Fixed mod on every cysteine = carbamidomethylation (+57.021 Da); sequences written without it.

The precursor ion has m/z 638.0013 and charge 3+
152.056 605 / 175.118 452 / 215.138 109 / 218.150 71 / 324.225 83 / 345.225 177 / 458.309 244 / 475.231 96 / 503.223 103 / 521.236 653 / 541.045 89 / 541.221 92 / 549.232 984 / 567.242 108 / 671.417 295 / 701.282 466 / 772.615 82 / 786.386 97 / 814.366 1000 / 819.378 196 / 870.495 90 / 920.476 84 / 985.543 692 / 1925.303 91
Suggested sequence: EERDGNIIDAQNVIGIR 90%
Monoisotopic mass: 1910.9810 Da
Precursor mass error: +0.6 ppm
Intensity explained: 48%
Backbone bonds with an ion: 7 of 16
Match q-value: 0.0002
Protein's organism: Caenorhabditis elegans
Precursor neutral mass: 1910.982 Da
Identified fragments: [(175.118, "y(1)"), (345.225, "y(3)"), (458.309, "y(4)"), (671.417, "y(6)"), (701.282, "b(6)"), (814.366, "b(7)"), (985.543, "y(9)")]

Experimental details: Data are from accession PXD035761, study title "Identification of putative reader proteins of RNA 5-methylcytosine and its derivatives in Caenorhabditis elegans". The origin of the sample is Caenorhabditis elegans. The sample: material: whole worm lysate, RNA bait pulldown; time: gravid adult; medium: NGM plates with E. coli HB101. The protease used was trypsin. The mass spectrometer used for acquisition was Q Exactive. The software merged each recognised isotope cluster into one peak at charge 1.